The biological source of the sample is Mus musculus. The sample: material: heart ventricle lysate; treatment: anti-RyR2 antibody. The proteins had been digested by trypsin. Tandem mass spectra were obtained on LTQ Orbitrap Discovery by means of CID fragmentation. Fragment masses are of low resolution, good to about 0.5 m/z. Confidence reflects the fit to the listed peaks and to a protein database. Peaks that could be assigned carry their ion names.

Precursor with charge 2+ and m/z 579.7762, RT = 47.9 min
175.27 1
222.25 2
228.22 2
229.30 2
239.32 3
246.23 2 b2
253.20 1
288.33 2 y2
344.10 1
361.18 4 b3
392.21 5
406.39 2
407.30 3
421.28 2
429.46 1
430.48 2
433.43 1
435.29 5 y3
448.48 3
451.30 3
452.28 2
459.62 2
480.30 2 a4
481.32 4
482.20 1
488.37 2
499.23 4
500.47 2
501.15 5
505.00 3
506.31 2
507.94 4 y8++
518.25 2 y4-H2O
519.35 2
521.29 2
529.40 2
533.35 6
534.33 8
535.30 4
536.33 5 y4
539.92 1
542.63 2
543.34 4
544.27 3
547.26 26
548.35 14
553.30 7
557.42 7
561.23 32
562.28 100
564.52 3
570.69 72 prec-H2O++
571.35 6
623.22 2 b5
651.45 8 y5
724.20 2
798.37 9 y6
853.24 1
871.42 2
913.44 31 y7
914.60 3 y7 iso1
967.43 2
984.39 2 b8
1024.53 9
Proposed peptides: {"(cam)-STDFDTFLR": "70%"}